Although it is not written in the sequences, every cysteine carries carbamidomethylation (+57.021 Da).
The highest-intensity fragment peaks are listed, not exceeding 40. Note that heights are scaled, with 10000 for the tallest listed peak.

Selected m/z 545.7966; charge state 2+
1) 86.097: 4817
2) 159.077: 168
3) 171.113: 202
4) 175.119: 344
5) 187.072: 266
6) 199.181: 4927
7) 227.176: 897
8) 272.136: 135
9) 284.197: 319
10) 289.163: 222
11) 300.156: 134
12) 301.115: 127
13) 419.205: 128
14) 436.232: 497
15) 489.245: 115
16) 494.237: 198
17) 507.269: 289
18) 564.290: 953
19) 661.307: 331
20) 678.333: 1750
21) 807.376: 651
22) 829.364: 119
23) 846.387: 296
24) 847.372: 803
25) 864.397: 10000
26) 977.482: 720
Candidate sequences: none found

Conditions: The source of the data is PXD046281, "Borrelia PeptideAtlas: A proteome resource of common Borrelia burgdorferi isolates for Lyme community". The sample derives from Borreliella burgdorferi. The sample: run type: fraction series; strain: B31-5A4; extract: total proteome, high pH reversed-phase fractionation; fraction: fraction 1.